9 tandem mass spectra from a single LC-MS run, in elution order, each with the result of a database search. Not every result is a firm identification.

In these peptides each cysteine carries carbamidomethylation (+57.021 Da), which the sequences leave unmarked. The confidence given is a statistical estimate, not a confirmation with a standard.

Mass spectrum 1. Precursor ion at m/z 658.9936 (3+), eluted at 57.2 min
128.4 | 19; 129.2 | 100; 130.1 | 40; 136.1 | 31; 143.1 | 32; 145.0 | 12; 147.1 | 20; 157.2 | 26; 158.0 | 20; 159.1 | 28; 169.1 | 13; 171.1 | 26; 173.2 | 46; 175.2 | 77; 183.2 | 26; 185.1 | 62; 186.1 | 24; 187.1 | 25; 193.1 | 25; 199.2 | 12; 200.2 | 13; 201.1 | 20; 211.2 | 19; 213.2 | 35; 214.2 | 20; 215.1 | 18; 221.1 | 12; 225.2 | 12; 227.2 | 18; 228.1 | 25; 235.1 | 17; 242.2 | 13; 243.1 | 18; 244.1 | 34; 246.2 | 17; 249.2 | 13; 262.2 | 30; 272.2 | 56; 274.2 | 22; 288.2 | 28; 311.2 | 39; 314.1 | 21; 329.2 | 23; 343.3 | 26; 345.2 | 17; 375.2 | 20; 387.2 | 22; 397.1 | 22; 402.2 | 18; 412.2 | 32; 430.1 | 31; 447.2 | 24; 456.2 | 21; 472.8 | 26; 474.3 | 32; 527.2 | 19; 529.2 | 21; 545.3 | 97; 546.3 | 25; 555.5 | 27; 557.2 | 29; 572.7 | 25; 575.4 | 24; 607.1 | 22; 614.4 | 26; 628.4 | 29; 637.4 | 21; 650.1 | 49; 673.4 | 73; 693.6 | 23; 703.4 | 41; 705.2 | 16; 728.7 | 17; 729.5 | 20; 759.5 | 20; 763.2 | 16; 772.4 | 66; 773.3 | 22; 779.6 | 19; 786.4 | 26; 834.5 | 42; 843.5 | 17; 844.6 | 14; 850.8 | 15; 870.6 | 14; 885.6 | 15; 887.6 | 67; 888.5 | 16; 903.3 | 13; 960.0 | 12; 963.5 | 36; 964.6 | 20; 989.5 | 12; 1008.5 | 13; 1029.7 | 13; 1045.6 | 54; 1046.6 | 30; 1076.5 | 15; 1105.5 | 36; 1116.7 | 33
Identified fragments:
a2 143.1
b2 171.1
y1 175.2
y2 262.2
y4 447.2
y5 575.4
y6 703.4
y7 834.5
y18++ 903.3
y8 963.5
y8 13C 964.6
y9 1076.5
Interpretation: AVNAGGVATSALEMQQNASR
How sure: highly likely
Runners-up: none close
Residues the ladder does not order: A1-V2, N3-A11, N17-A18

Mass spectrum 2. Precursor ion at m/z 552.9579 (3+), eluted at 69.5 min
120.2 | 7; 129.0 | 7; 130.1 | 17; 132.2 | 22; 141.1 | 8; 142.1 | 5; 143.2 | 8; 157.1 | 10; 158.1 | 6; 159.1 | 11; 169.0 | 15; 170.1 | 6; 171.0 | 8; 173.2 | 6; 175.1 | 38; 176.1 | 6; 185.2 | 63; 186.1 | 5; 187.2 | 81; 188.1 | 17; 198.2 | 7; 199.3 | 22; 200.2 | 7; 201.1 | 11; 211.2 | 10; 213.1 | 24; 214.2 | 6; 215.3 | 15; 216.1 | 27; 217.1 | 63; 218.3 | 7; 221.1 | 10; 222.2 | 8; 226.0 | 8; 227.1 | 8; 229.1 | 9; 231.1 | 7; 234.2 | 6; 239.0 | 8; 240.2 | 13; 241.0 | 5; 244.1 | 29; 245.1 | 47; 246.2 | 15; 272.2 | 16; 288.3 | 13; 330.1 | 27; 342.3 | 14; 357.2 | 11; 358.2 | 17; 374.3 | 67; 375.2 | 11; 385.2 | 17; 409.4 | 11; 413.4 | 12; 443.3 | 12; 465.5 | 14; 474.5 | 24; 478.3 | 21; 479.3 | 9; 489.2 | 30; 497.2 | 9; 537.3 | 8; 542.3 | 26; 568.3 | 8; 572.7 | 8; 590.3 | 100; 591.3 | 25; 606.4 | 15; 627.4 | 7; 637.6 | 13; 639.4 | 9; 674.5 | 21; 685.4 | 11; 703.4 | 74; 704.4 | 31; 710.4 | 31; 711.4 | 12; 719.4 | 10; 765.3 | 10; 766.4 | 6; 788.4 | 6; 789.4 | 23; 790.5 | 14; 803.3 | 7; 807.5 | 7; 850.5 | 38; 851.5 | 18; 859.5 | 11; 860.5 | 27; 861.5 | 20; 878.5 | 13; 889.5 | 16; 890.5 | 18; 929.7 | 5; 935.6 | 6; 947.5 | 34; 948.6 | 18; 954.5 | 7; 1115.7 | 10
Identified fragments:
imm F 120.2
y1-H2O 157.1
y1 175.1
a2 185.2
b2 213.1
y4++ 245.1
b3 342.3
y3-NH3 357.2
y3 374.3
y3 13C 375.2
a4 443.3
y8++ 474.5
y4 489.2
b5 542.3
y5 590.3
y5 13C 591.3
b6 639.4
y6-H2O 685.4
y6 703.4
y6 13C 704.4
b7 710.4
b7 13C 711.4
b8-H2O 789.4
b8-H2O 13C 790.5
b8 807.5
y7 850.5
y7 13C 851.5
y8 947.5
y8 13C 948.6
b9 954.5
y10 1115.7
Interpretation: LVEEAPAPFLTDAQR
How sure: almost certain
Runners-up: none close
Residues the ladder does not order: L1-V2, E4-A5, A13-Q14

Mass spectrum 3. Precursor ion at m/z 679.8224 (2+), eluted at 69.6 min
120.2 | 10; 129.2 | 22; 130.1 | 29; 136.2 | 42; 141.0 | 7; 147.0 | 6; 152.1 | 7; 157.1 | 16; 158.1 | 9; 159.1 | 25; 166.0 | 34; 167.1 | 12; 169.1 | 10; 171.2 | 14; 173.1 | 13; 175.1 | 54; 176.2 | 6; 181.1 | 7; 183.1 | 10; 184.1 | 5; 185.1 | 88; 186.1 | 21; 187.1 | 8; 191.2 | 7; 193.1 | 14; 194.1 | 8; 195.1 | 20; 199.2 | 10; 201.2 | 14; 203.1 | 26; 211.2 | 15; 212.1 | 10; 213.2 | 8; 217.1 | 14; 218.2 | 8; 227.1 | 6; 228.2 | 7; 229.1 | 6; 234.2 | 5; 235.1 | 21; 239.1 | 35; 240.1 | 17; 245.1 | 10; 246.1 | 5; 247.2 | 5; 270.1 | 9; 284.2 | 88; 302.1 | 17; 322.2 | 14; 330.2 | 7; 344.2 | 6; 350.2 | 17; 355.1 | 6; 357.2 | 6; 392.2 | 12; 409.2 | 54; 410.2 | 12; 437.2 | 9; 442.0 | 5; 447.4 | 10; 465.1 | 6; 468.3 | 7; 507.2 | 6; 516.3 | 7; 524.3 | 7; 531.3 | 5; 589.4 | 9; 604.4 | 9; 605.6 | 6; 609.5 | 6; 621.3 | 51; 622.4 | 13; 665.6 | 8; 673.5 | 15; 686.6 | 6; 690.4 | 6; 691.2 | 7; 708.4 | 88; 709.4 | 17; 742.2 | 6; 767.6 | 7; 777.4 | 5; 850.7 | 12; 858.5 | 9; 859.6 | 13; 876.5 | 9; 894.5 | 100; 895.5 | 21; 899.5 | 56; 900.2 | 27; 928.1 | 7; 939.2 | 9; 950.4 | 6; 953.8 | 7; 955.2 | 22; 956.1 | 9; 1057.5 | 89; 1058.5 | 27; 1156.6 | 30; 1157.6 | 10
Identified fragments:
imm F 120.2
imm Y 136.2
y1-H2O 157.1
imm W 159.1
a2 or y1 175.1
b2-H2O 185.1
b2 203.1
y2-NH3 245.1
b3-H2O 284.2
b3 302.1
y3-NH3 392.2
y3 409.2
y3 13C 410.2
a4 437.2
y4-NH3 507.2
y4 524.3
y5 621.3
y5 13C 622.4
y6-H2O 690.4
y6-NH3 691.2
y6 708.4
y6 13C 709.4
y7 894.5
y7 13C 895.5
b8 950.4
y8 1057.5
y8 13C 1058.5
y9 1156.6
y9 13C 1157.6
Interpretation: TTVYWSPDFSR
How sure: almost certain
Runners-up: none close
Residues the ladder does not order: F9-R11

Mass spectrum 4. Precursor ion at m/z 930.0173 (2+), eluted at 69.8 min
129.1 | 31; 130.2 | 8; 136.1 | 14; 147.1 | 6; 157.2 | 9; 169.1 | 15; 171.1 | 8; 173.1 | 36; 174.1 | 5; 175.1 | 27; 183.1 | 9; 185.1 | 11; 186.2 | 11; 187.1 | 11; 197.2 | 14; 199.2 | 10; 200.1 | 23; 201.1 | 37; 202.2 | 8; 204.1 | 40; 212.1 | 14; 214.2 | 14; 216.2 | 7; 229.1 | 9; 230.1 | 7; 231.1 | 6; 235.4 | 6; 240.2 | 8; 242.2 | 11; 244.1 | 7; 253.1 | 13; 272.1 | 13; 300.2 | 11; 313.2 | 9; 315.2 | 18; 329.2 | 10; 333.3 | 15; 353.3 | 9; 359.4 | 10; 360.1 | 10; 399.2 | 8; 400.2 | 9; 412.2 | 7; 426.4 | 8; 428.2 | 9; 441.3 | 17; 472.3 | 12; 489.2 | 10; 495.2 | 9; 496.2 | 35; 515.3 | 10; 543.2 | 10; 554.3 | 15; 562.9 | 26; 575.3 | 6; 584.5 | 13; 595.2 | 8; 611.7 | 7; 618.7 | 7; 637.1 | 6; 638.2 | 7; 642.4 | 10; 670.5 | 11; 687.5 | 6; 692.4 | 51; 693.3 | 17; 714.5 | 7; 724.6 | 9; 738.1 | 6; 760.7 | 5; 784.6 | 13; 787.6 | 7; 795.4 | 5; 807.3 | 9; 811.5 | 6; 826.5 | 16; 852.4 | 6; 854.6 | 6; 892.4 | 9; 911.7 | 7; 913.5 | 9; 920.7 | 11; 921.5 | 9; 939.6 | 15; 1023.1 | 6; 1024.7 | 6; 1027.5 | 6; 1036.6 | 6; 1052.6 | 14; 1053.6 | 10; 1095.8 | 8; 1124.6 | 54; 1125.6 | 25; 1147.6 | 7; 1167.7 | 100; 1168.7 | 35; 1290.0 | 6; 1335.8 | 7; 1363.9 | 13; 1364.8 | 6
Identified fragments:
y1-H2O 129.1
imm Y 136.1
y1 147.1
a2 or y2-NH3 187.1
b2-H2O 197.2
y2 204.1
a3 244.1
b3 272.1
y3-H2O 315.2
y3 333.3
b4 428.2
y4 496.2
b11++ 584.5
y5 or y11++ 595.2
a6 642.4
b6 670.5
y6 692.4
y6 13C 693.3
b8 826.5
a9 911.7
y8 920.7
b9 939.6
a10 1024.7
b10 1052.6
b10 13C 1053.6
b11 1167.7
b11 13C 1168.7
a13 1335.8
b13 1363.9
b13 13C 1364.8
Interpretation: LTGRLEGVILDPVYEGK
How sure: almost certain
Runners-up: none close
Residues the ladder does not order: L1-G3, L5-E6, G7-V8, P12-V13

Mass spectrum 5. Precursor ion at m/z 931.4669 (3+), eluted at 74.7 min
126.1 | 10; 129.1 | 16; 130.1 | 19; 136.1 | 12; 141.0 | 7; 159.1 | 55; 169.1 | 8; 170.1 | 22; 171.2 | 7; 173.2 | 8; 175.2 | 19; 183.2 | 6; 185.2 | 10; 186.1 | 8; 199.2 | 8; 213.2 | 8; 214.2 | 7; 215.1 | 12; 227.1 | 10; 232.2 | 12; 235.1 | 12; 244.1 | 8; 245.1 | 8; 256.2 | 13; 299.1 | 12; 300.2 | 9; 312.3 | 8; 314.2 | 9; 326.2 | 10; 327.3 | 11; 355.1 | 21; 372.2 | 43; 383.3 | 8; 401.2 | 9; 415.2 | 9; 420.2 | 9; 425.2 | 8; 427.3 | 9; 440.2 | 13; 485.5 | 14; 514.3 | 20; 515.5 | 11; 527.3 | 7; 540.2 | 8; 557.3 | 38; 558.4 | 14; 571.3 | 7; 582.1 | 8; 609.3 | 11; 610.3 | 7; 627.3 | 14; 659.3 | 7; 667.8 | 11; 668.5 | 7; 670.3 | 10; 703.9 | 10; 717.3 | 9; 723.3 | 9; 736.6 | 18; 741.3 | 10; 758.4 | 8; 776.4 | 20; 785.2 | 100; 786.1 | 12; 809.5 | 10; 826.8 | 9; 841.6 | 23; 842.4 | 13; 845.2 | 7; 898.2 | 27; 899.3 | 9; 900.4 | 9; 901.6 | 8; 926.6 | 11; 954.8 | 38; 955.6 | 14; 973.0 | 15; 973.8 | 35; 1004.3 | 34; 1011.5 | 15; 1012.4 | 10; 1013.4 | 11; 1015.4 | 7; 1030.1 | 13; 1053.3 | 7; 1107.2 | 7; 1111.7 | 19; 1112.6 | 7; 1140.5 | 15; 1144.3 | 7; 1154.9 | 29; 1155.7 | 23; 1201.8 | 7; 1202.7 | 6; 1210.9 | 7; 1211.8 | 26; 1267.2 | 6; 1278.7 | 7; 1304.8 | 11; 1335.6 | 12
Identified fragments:
imm W 159.1
y1 175.2
y2-NH3 215.1
y2 232.2
b2 244.1
b3 372.2
y4 420.2
y5 557.3
y5 13C 558.4
y13++ 667.8
b6-NH3 670.3
y14++ 736.6
b14++ or a7 758.4
y15++ 785.2
y16++ 841.6
y17++ 898.2
y18++ 954.8
y19++ 1004.3
y10 1011.5
y10 13C 1012.4
b10 1111.7
b10 13C 1112.6
y11 1140.5
y22++ 1154.9
b12-NH3 1304.8
Interpretation: WGQLSDVVLLLPHGHEGQGPDHTSGR
How sure: almost certain
Runners-up: none close
Residues the ladder does not order: W1-G2, S5-V7, G14-H15, G17-D21, T23-S24

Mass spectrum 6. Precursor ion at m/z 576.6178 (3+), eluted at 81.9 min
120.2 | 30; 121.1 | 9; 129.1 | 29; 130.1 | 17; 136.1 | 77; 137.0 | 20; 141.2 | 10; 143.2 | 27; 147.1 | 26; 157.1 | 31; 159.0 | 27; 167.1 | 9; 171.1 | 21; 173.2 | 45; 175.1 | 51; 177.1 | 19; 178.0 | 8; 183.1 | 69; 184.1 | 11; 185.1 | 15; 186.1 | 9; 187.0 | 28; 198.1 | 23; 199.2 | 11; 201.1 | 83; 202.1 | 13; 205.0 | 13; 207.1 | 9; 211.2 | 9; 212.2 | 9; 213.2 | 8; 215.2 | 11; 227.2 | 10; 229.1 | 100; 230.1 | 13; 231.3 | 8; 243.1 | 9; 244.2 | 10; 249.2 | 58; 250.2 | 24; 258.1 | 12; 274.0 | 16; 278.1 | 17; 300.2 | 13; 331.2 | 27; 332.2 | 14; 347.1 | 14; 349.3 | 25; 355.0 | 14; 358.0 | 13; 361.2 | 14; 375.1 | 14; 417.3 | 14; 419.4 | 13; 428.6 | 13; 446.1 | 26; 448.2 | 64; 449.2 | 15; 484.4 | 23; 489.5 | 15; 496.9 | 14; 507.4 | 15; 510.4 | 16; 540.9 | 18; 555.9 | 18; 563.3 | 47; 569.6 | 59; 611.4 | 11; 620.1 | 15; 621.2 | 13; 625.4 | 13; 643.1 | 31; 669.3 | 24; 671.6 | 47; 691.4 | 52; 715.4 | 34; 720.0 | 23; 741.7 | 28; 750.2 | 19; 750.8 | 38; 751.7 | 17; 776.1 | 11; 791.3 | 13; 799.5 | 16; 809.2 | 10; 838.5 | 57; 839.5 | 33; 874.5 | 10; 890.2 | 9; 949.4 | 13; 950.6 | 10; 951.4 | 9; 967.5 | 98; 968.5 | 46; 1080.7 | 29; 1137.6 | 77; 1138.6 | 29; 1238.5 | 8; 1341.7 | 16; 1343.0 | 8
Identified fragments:
imm F 120.2
y1-H2O 157.1
imm W 159.0
y1 175.1
a2 201.1
b2 229.1
b3 300.2
y2 361.2
y3 448.2
y3 13C 449.2
y7++ 484.4
b10-H2O++ 510.4
y8++ 540.9
y4 563.3
y9++ 569.6
y10++ 643.1
y11++ 671.6
y5 691.4
y13++ 750.8
y6 838.5
y6 13C 839.5
y7 967.5
y7 13C 968.5
y8 1080.7
y9 1137.6
y9 13C 1138.6
y11 1341.7
Interpretation: LDASGFGIEFKDSWR
How sure: almost certain
Runners-up: none close
Residues the ladder does not order: L1-D2

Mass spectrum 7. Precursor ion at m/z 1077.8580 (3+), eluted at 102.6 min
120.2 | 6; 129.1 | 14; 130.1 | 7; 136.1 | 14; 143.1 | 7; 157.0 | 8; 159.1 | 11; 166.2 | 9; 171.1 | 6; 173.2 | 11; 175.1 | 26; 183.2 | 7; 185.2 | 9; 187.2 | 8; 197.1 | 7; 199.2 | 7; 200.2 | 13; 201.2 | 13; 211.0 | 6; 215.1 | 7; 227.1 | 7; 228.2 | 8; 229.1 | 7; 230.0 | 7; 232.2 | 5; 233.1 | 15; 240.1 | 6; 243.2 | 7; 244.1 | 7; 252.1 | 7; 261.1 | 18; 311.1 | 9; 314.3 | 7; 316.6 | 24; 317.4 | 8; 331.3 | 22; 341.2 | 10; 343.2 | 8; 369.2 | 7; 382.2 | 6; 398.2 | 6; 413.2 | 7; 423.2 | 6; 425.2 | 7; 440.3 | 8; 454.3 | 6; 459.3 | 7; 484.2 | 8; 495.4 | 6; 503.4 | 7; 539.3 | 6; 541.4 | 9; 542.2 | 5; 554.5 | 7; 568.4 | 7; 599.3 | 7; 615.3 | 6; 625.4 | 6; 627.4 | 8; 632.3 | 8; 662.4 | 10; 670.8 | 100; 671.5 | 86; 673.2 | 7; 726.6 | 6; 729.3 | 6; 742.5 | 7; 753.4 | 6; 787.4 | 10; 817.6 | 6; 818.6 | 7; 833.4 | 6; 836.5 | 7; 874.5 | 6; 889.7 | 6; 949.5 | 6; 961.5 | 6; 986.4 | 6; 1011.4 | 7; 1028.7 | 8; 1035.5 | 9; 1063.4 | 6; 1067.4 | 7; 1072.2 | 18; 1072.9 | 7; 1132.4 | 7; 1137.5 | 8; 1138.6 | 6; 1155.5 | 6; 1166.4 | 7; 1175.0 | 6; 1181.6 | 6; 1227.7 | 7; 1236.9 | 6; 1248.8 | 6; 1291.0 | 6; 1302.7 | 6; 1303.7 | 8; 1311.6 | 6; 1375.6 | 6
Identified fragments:
imm F 120.2
imm Y 136.1
y2++ 166.2
a2 173.2
y1 175.1
b2 201.2
b3-H2O 240.1
y5++ 316.6
y2 331.3
y4 503.4
y5 632.3
y11++ 670.8
y6-H2O 729.3
y7-NH3 787.4
y16++ 961.5
prec-H2O+++ 1072.2
b11 1181.6
Interpretation: EAGELLLGIREEVGFYDPYYLGDEGDRR
How sure: highly likely
Runners-up: none close
Residues the ladder does not order: E1-A2, G3-E11, V13-D17, P18-D23, G25-D26

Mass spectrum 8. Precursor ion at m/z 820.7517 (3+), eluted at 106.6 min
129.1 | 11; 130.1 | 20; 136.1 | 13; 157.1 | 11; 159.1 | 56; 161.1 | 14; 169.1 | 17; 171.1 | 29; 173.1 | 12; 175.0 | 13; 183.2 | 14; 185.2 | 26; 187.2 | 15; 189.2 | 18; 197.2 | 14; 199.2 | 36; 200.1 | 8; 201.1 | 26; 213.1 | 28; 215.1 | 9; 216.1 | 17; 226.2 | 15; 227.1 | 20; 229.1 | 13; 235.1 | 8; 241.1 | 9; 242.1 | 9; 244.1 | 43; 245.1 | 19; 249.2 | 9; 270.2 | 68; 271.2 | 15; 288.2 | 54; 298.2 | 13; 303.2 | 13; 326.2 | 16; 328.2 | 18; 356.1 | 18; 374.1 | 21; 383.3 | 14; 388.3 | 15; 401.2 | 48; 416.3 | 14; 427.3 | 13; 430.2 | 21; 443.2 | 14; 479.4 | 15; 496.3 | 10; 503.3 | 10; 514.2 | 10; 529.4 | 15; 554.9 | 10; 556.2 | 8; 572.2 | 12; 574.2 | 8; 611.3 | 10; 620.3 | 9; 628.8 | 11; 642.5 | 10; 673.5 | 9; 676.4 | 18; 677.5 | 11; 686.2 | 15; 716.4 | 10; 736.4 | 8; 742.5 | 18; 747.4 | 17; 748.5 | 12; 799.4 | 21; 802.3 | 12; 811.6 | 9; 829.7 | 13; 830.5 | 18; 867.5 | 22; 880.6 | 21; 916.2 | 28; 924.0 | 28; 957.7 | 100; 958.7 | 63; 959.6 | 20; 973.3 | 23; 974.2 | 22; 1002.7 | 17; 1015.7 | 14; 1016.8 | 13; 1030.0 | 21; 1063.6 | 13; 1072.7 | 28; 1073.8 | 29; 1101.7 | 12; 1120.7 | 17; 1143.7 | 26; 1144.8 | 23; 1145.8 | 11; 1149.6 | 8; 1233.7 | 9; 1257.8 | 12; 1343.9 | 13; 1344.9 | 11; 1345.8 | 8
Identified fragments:
y1-H2O 129.1
y1-NH3 130.1
imm Y 136.1
imm W 159.1
b2 244.1
y4 388.3
b3 430.2
y5 503.3
b4-NH3 514.2
y14++ 742.5
y16++ 880.6
y17++ 916.2
Interpretation: NEWTVAYLLEELAGRPDDGLAK
How sure: highly likely
Runners-up: none close
Residues the ladder does not order: N1-E2, T4-V5, Y7-L8, L9-D17, G19-K22

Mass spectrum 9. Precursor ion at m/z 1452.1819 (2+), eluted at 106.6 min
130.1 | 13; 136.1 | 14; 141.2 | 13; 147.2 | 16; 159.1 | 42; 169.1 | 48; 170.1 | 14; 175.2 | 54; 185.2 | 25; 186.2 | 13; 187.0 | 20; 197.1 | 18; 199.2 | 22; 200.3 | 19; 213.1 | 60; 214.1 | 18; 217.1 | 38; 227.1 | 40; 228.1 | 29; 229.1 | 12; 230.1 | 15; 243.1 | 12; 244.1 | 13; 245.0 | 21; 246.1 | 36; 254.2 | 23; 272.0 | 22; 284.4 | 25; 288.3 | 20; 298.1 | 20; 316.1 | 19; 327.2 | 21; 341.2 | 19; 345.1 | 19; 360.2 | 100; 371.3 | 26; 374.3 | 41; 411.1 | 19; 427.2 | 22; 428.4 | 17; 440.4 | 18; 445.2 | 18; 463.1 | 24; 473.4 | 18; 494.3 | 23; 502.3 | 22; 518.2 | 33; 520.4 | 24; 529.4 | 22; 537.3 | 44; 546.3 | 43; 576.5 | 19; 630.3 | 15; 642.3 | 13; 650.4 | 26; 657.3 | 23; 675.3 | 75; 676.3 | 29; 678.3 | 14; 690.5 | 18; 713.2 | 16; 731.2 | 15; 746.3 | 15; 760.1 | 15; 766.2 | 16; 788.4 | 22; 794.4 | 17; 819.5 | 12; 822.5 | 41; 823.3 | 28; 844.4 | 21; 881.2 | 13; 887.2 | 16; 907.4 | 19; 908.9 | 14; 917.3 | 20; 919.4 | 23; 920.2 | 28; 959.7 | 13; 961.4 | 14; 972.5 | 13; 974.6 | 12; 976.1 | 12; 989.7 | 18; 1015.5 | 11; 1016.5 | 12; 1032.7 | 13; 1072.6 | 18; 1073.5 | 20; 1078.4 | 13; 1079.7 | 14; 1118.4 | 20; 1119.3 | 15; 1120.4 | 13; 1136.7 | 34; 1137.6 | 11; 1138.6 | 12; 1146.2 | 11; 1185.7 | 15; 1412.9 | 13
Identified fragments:
imm Y 136.1
imm W 159.1
y1 175.2
a2 217.1
b2-H2O 227.1
b2 245.0
y2 246.1
y3 374.3
y4 537.3
y5 650.4
b7 919.4
y9 1079.7
y10 1136.7
y10 13C 1137.6
Interpretation: LMPDFWEFPTVSM(ox)GLGPM(ox)NAIYQAR
How sure: about even
Runners-up: LM(ox)PDFWEFPTVSMGLGPM(ox)NAIYQAR - less likely
Same sequence; the site is what is uncertain.

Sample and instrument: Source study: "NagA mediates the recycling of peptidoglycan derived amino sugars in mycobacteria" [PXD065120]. The sample was obtained from Mycolicibacterium smegmatis. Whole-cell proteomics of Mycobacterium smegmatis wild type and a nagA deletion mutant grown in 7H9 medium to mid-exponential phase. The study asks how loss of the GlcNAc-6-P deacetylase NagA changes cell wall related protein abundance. Recorded for this sample: material: whole cells; medium: Middlebrook 7H9; time: mid-exponential phase (OD600 0.8); genotype: wild type. The protease here was trypsin. Data were collected on Orbitrap Fusion. MS2 resolution: low (0.5 m/z tolerance).